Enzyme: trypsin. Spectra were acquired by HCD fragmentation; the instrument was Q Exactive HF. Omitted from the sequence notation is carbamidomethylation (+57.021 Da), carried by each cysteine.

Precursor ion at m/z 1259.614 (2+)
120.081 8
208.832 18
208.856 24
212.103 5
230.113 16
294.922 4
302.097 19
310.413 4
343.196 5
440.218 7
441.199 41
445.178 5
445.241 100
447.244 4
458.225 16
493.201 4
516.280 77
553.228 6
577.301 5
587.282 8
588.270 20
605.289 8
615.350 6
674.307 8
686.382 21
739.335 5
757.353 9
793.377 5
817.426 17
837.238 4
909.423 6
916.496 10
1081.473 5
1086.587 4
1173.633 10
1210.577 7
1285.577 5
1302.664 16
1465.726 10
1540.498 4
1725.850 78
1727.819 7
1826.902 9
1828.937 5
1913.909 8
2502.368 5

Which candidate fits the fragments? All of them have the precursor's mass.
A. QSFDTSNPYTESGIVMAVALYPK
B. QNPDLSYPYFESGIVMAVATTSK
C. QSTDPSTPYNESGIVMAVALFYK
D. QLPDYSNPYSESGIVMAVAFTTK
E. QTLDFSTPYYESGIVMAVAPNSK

E
Matched b and y ions by option: 0 for A, 0 for B, 0 for C, 0 for D and 18 for E.

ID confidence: 99%
Explained peaks: y4 at 445.241, y5 at 516.280, y6 at 615.350, y7 at 686.382, y8 at 817.426, y9 at 916.496, y11 at 1086.587, y12 at 1173.633, y13 at 1302.664, y14 at 1465.726, y16 at 1725.850, y17 at 1826.902, y18 at 1913.909, b2 at 230.113, b3 at 343.196, b4 at 458.225, b5 at 605.289, b7 at 793.377, b2-H2O at 212.103, b4-H2O at 440.218, b4-NH3 at 441.199, b5-H2O at 587.282, b5-NH3 at 588.270, b6-H2O at 674.307, a5 at 577.301, PYYE internal at 553.228, imm(F) at 120.081